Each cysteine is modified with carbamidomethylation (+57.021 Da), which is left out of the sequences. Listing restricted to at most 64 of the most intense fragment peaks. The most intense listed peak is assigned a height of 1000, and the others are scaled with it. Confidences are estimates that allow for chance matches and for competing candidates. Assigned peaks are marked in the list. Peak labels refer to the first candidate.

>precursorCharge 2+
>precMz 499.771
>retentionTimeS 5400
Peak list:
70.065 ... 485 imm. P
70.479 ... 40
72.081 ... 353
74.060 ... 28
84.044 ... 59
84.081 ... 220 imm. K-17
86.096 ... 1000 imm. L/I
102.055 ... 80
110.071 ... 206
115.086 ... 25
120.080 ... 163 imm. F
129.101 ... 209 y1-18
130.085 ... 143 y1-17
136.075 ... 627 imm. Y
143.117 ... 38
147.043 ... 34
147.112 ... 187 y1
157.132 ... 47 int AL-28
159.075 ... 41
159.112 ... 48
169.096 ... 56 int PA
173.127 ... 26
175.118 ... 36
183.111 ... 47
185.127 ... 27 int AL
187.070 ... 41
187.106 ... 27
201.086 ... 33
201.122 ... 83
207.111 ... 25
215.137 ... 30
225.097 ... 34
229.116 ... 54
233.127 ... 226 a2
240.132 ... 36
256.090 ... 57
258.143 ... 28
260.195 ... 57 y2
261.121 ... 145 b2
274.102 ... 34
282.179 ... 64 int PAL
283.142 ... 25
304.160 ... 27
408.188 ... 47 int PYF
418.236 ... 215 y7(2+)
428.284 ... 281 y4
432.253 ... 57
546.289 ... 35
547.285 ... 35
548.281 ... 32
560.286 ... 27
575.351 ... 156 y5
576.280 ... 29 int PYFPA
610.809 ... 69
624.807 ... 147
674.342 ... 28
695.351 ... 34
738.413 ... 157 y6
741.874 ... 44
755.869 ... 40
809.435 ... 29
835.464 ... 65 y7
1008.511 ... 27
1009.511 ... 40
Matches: {"YPYFPALK": 0.99}
Formula: C52H71N9O11
Explained intensity: 67%
Cleavages seen: 6 of 7
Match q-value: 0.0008
Neutral mass: 997.527 Da
Order not shown by the fragments: P5-A6

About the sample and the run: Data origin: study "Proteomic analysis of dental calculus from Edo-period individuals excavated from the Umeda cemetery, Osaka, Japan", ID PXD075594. enzyme=trypsin. The measurements used Q Exactive Plus as the mass spectrometer and HCD for fragmentation.